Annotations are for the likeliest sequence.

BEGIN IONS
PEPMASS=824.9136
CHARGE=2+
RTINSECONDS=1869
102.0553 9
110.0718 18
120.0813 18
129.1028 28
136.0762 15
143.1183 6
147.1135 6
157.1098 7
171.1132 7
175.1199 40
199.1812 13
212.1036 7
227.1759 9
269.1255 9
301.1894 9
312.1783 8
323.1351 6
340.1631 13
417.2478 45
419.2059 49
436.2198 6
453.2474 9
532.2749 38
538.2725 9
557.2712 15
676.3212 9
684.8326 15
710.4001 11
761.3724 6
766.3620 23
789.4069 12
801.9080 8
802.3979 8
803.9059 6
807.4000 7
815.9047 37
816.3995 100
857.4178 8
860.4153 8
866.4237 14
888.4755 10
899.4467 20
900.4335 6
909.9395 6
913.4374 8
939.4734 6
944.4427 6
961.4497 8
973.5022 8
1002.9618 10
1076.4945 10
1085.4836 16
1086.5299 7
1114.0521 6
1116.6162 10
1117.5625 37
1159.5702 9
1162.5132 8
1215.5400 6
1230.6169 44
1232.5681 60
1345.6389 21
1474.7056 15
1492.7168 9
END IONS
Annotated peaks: {"y(1) +R": 175.12, "y(3) +LE": 417.25, "y(4) +D": 532.27, "y(7) +VND": 860.42, "y(8) +I": 973.50, "y(9) +W": 1159.57, "y(10) +A": 1230.62, "y(12) +FD": 1492.72, "b(3) +RFD": 419.21, "b(5) +AW": 676.32, "b(6) +I": 789.41, "b(7) +V": 888.48, "b(10) +NDD": 1232.57, "b(12) +LE": 1474.71, "y(1)-H2O": 157.11, "b(10)-NH3": 1215.54, "p-H2O 2+": 815.90, "p-NH3 2+": 816.40, "immonium E": 102.06, "immonium F": 120.08}
Candidate sequences:
#1 RFDAWIVNDDLER (prob. 99%)
Mods: none; Formula: C73H109N21O23; Calculated mass: 1647.8005 Da; Share of listed intensity explained: 52%; Bond coverage: 9 of 12; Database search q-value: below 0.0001; From protein: Guanylate kinase (gmk, Q72DM9); Location: 163-175; Protein's organism: Nitratidesulfovibrio vulgaris; Neutral mass: 1647.813 Da; Stretches of unproven order: F2-D3, N8-D9, L11-E12

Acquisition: Species listed for the study: Nitratidesulfovibrio vulgaris str. Hildenborough and Methanococcus maripaludis S2. Sample details: material: whole cells; medium: CCMA medium, anaerobic, 37 °C; time: stationary phase. Protein digestion was performed with trypsin. Acquisition: HCD on Orbitrap Exploris 480.